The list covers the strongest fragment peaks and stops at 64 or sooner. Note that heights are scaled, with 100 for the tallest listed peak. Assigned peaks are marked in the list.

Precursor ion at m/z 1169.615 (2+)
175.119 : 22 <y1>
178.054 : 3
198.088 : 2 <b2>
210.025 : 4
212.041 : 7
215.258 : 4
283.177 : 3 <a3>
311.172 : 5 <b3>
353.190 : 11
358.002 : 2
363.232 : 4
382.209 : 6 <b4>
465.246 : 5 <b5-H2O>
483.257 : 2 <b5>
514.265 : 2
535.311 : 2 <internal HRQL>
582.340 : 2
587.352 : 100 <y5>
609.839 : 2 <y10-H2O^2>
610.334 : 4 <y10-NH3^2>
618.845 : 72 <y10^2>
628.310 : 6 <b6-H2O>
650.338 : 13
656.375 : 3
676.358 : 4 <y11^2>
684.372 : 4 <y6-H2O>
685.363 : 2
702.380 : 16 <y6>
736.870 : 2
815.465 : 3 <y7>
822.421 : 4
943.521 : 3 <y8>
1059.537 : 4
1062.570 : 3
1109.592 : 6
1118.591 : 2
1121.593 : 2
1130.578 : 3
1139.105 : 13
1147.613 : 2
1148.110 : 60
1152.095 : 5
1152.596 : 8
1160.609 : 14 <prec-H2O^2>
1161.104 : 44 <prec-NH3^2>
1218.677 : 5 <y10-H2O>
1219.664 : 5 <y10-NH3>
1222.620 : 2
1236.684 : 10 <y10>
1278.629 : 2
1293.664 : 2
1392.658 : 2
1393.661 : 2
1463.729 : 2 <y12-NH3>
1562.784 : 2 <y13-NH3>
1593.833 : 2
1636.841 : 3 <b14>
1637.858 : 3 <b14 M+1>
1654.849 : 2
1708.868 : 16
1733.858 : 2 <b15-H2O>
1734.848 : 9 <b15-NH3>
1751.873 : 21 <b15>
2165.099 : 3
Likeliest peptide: [+43.0058]-GPIATYLVEDHRQLDGLLER (strong)
Mods: carbamylation on the N-terminus; Theoretical neutral mass: 2337.2077 Da; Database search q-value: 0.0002; From protein: Hemerythrin-like domain-containing protein (NITINOP_0167, A0A0S4KLA6); Protein positions: 10-29; Organism: Candidatus Nitrospira

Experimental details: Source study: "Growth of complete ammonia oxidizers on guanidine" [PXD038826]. Derived from Candidatus Nitrospira inopinata. Cells lysed in urea/thiourea, reduced with DTT, alkylated with iodoacetamide, trypsin digested, desalted on C18 ZipTips; nanoLC-MS on Q Exactive HF, Orbitrap MS 350-1550 m/z at 120,000 resolution. Digested with trypsin. Mass spectrometer: Q Exactive HF. Fragmentation method: HCD.